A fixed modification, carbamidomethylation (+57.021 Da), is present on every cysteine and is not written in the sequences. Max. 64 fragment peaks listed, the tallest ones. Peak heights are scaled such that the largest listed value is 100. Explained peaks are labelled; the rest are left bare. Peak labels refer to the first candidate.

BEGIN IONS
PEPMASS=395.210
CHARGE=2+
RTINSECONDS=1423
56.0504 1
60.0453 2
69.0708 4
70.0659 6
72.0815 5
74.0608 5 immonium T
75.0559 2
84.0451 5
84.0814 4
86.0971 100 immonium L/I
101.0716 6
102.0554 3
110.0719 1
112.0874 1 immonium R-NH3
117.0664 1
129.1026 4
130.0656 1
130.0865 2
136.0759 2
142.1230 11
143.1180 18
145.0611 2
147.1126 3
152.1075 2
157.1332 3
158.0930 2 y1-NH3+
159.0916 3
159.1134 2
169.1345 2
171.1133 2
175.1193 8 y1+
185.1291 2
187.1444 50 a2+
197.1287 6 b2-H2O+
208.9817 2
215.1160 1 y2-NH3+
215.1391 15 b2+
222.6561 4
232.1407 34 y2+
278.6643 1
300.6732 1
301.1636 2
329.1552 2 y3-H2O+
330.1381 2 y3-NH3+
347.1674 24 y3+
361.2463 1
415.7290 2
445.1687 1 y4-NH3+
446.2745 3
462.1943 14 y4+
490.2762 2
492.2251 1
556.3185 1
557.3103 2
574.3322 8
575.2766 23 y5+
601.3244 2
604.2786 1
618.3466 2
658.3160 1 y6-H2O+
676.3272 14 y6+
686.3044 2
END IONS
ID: ITLDDGR
Confidence: confident, 99%
Elemental formula: C32H56N10O13 | Matched intensity: 69% | Bond coverage: 6 of 6 | Neutral mass: 788.405 Da | Order not shown by the fragments: none

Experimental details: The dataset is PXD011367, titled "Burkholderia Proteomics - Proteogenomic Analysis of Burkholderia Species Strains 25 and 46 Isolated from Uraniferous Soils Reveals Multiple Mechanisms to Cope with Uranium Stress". The sample was obtained from Burkholderia sp. H5.7(2011). Sample conditions: strain: SRS-46; genome: SAMN08567954; material: cells; treatment: untreated (no uranium); dose: 0 µM uranium; time: 1 day; medium: 4 M medium with 0.04% yeast extract. Digestion of the proteins employed trypsin. The mass spectrometer used for acquisition was Q Exactive.